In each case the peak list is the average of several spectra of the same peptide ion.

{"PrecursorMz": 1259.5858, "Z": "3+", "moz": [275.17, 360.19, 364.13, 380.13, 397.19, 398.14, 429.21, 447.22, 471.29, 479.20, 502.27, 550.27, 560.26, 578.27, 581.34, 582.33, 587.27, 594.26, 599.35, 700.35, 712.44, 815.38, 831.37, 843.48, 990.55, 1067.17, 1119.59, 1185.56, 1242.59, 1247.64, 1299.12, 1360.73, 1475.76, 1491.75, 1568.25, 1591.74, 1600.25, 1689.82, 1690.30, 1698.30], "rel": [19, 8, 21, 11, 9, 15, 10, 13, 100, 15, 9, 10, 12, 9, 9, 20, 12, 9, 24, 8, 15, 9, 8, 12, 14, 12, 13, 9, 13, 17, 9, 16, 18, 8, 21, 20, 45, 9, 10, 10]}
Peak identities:
275.17  y_3
364.13  b_3-H2O
471.29  y_5
479.20  b_4
550.27  a_5
560.26  b_5-H2O
578.27  b_5
582.33  y_6-NH3
599.35  y_6
712.44  y_7
843.48  y_8
990.55  y_9
1119.59  y_10
1185.56  y_22++
1242.59  y_23++
1247.64  y_11
1299.12  y_24++
1360.73  y_12
1475.76  y_13
1568.25  y_29-CH4SO++
1591.74  y_29-NH3++
1600.25  y_29++
1698.30  y_31++
Proposed sequence: YSMPVPMM(+15.99)NIINGGEHADNN(+0.98)VDIQEFMIQPVGAK
Est. probability: 0.30
Alternatives: YSMPVPMM(+15.99)NIINGGEHADN(+0.98)NVDIQEFMIQPVGAK [0.30]; YSMPVPMM(+15.99)NIIN(+0.98)GGEHADNNVDIQEFMIQPVGAK [0.20]; YSMPVPM(+15.99)MNIIN(+0.98)GGEHADNNVDIQEFMIQPVGAK [0.15]
The fragments leave the site open.
From protein: Enolase (eno, P0A6P9)
Location: 144-177
Species: Escherichia coli

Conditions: Species sampled: Escherichia coli. Acquired with HCD fragmentation.